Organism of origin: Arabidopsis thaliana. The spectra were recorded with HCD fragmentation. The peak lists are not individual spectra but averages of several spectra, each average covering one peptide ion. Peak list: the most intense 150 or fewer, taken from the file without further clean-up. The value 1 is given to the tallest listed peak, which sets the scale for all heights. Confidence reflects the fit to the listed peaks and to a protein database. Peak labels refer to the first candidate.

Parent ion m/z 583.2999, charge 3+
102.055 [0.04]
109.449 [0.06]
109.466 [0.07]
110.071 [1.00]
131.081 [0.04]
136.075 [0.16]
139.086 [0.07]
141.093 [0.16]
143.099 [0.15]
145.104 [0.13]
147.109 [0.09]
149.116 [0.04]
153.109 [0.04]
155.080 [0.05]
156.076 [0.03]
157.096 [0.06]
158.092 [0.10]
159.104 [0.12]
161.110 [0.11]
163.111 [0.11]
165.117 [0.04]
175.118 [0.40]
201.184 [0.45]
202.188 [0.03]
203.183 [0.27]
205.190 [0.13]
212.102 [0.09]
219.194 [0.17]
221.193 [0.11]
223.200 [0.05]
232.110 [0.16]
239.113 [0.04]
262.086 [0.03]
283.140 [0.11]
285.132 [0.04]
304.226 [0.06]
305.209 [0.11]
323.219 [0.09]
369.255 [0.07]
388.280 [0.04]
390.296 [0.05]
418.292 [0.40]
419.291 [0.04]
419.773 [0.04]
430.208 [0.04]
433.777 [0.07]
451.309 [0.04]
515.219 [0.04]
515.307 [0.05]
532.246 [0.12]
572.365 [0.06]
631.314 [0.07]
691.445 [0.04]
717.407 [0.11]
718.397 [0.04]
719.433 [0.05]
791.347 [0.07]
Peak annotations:
y1 +R 175.12
y6 532.25
y7 +V 631.31
y8 +C(+57.02) 791.35
y10++ +HT 515.22
b1 +(+304.21)-L 418.29
b3 +PG 572.37
b4 +F 719.43
y1-NH3 158.09
a1 390.30
a4 691.45
E immonium 102.06
H immonium 110.07
cleaved tag 305.21
b1 iso1 419.29
First choice: (+304.21)-LPGFHTC(+57.02)VGGGGER
Confidence: 0.99
Other candidates: none in contention
Modified residues: an iTRAQ 8-plex tag on the N-terminus and carbamidomethylation on C7
Calculated monoisotopic mass: 1746.8778 Da
Explained intensity: 40%
Bonds covered: 7 of 13